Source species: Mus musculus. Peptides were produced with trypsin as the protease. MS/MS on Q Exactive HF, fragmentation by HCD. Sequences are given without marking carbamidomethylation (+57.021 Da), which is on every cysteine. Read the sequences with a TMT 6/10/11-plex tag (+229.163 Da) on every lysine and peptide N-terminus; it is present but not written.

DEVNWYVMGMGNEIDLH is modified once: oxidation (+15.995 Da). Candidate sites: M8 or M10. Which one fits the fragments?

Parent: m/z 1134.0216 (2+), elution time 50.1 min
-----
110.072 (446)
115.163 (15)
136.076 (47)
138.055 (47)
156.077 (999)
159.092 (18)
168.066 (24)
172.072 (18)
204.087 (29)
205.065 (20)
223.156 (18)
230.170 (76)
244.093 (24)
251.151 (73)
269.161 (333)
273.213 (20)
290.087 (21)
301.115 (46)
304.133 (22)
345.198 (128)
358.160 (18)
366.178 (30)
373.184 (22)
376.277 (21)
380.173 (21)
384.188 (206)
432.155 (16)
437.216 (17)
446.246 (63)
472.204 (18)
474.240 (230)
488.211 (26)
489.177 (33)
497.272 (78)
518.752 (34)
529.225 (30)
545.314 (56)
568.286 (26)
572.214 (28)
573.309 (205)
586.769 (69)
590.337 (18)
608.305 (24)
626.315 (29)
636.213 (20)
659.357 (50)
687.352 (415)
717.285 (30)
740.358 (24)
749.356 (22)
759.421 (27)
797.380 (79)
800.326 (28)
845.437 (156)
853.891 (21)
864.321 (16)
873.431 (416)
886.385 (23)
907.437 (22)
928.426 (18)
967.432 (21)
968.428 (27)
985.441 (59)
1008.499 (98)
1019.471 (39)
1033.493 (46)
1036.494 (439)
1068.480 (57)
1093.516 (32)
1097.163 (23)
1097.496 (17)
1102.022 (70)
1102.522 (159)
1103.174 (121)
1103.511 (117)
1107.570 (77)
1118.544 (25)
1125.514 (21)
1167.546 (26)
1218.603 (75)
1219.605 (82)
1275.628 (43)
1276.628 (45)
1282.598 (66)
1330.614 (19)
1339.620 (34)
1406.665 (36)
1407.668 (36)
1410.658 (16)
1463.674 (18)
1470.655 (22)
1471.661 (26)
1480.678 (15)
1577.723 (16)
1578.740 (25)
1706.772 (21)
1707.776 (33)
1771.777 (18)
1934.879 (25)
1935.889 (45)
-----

What is seen for y9 at 985.441, b8 at 1282.598 and b9 at 1339.620 fits M8 and does not fit M10. The site turns out to be M8: DEVNWYVM[Oxidation]GMGNEIDLH.

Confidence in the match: 99%
Annotation:
imm(H): 110.072
imm(Y): 136.076
y1: 156.077
imm(W): 159.092
GN internal: 172.072
M[Oxidation]G internal: 205.065
cleaved tag: 230.170
NE internal: 244.093
y2-18: 251.151
y2: 269.161
GNE internal: 301.115
VM[Oxidation]G internal: 304.133
b1: 345.198
EID internal: 358.160
y3-18: 366.178
y3: 384.188
MGNE internal: 432.155
a2: 446.246
NEID internal: 472.204
b2: 474.240
y4: 497.272
a3: 545.314
b3: 573.309
y5-18: 608.305
y5: 626.315
a4: 659.357
b4: 687.352
y6: 740.358
y7: 797.380
a5: 845.437
b5: 873.431
y8: 928.426
y9-18: 967.432
y9: 985.441
a6: 1008.499
b6-17: 1019.471
b6: 1036.494
y10-64: 1068.480
precursor-64^2: 1102.022
precursor-64^2 13C: 1102.522
b7-17: 1118.544
precursor-17^2: 1125.514
y11-64: 1167.546
b8-64: 1218.603
b8-64 13C: 1219.605
b9-64: 1275.628
b9-64 13C: 1276.628
b8: 1282.598
y12-64: 1330.614
b9: 1339.620
b10-64: 1406.665
b10-64 13C: 1407.668
b10: 1470.655
b10 13C: 1471.661
b12-64: 1577.723
b12-64 13C: 1578.740
b13-64: 1706.772
b13-64 13C: 1707.776
b15-64: 1934.879
b15-64 13C: 1935.889